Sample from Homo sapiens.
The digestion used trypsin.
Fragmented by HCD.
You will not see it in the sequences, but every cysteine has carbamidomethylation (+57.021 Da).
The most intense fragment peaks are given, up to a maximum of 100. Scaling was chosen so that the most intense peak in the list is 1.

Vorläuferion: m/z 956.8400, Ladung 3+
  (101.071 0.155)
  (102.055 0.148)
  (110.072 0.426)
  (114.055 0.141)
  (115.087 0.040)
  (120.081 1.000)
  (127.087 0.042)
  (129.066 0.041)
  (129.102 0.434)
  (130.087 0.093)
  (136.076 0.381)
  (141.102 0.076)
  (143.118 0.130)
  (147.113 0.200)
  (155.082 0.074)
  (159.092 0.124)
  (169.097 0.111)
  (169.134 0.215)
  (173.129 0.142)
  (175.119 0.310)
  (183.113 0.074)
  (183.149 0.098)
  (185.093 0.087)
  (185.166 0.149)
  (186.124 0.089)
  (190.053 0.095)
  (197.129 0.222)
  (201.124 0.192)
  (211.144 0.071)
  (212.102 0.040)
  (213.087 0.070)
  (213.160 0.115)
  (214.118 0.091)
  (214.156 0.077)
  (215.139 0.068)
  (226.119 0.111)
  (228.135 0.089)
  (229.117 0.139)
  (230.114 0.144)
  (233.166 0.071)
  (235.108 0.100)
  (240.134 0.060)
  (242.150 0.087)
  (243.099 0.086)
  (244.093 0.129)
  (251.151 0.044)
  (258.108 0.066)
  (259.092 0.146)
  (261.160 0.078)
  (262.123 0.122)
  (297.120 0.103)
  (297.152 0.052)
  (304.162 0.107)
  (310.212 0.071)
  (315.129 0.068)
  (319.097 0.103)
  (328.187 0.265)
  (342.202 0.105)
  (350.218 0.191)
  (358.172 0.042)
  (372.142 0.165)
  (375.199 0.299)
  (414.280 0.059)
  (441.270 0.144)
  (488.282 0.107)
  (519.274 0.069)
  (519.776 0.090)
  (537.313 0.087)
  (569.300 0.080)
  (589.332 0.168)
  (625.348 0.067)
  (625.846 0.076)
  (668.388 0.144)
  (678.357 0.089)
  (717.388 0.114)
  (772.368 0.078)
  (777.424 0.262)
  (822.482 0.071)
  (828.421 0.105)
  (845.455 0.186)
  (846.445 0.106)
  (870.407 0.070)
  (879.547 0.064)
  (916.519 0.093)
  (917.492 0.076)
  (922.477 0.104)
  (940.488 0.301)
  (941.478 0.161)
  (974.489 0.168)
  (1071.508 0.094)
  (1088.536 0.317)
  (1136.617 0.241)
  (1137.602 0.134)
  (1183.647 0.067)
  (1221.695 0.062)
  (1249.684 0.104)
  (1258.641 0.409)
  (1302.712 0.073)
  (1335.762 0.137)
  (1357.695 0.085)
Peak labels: y(1) +R (175.12); y(2) +E (304.16); y(3) +A (375.20); y(4) +L (488.28); y(5) +T (589.33); y(6) +Q (717.39); y(7) +Q (845.46); y(8) +E (974.49); y(9) +N (1088.54); y(11) +GI (1258.64); y(12) +V (1357.70); b(3) +EGQ (315.13); b(6) +LLH (678.36); b(7) +V (777.42); b(8) +Y (940.49); b(9)++ +P (519.27); b(10) +V (1136.62); b(11) +L (1249.68); b(11)++ (625.35); y(3)-NH3 (358.17); y(7)-NH3 (828.42); y(9)-NH3 (1071.51); b(3)-H2O (297.12); b(8)-H2O (922.48); a(1) (102.06); a(11) (1221.70); PV-CO internal (169.13); VL-CO internal (185.17); NV-CO internal (186.12); PV internal (197.13); QT-H2O internal (212.10); VL internal (213.16); NV internal (214.12); QL-CO internal (214.16); TL internal (215.14); IN internal (228.14); QT internal (230.11); LF-CO internal (233.17); QL internal (242.15); NE internal (244.09); LH internal (251.15); EQ internal (258.11); LF internal (261.16); PVL internal (310.21); LHV internal (350.22); immonium Q (101.07); immonium H (110.07); immonium F (120.08); immonium Y (136.08); b(9)++ M+1 (519.78); b(11)++ M+1 (625.85)
Call: EGQLLHVYPVLFNVGINEQQTLAER picked at isotope +1 (prob. 85%)
Modifications: none; Elemental formula: C129H203N35O39; Share of listed intensity explained: 60%; Cleavages seen: 18 of 24; Protein: Inositol polyphosphate 4-phosphatase type II (INPP4B, O15327); Order not fixed by the main ion series: E1-Q3, L4-H6, F12-N13, G15-I16